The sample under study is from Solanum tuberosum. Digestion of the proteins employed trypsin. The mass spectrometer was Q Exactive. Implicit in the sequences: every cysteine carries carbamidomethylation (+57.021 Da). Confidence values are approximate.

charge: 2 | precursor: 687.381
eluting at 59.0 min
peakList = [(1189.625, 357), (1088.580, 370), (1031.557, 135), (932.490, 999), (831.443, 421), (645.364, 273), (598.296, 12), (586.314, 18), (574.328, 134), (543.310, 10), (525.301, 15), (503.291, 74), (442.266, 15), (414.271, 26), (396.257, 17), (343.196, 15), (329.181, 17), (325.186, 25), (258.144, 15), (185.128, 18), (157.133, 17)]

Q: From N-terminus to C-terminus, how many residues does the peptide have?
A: A total of 14 residues.

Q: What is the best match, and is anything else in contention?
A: ALTGVTWAAGALSR (99%)

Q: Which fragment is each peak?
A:
a2: 157.133
b2: 185.128
int TGV: 258.144
b4-H2O: 325.186
int GALS: 329.181
b4: 343.196
a5: 414.271
b5: 442.266
y5: 503.291
b6-H2O: 525.301
b6: 543.310
y6: 574.328
y12-H2O^2: 586.314
y7: 645.364
y8: 831.443
y9: 932.490
y10: 1031.557
y11: 1088.580
y12: 1189.625

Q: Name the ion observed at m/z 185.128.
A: The m/z 185.128 peak is b2, meaning the first 2 residues (AL), charge 1+.

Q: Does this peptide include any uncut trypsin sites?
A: None were missed.

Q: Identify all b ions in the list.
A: b2, b4, b5 and b6.